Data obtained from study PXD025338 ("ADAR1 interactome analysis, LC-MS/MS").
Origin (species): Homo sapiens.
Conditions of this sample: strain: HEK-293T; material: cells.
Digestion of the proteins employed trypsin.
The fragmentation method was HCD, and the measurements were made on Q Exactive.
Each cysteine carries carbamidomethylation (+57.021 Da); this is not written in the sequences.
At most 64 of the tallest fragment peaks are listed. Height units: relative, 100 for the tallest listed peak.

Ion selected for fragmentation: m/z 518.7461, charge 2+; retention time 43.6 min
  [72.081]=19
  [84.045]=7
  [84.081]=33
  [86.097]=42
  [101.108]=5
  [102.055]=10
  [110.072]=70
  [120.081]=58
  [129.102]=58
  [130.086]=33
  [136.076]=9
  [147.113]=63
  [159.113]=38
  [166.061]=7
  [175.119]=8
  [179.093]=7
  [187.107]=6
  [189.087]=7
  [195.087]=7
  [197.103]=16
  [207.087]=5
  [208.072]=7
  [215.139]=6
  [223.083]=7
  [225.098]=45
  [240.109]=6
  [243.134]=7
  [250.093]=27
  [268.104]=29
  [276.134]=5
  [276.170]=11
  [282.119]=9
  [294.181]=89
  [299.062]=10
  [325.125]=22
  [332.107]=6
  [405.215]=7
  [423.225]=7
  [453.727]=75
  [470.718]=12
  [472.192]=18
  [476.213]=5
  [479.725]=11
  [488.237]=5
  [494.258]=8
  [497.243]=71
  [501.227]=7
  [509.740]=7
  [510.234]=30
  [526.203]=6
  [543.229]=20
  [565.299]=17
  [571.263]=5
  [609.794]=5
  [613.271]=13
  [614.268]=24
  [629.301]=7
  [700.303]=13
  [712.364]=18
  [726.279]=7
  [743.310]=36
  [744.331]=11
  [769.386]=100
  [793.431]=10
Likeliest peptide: (+43.01)-SHGFAAEFK
Confidence: probable, 90%
Modifications: carbamylation on the N-terminus; Chemical formula: C47H65N13O14; Calculated mass: 1035.4774 Da; Mass error: +0.2 ppm; Explained intensity: 67%; Bond coverage: 8 of 8
Assigned peaks: 769.39: y7, 294.18: y2, 453.73: y8^2, 110.07: immonium H, 147.11: y1, 120.08: immonium F, 129.10: y1-H2O, 743.31: b7, 84.08: immonium K-NH3, 130.09: y1-NH3, 510.23: p-NH3^2, 268.10: b2, 250.09: b2-H2O, 614.27: b6, 325.13: b3, 543.23: b5, 712.36: y6, 472.19: b4, 565.30: y5, 276.17: y2-H2O, 102.06: immonium E, 494.26: y4, 195.09: internal-HG, 405.22: y3-H2O, 509.74: p-H2O^2, 84.05: immonium E-H2O, 423.23: y3, 240.11: a2, 101.11: immonium K, 276.13: internal-GFA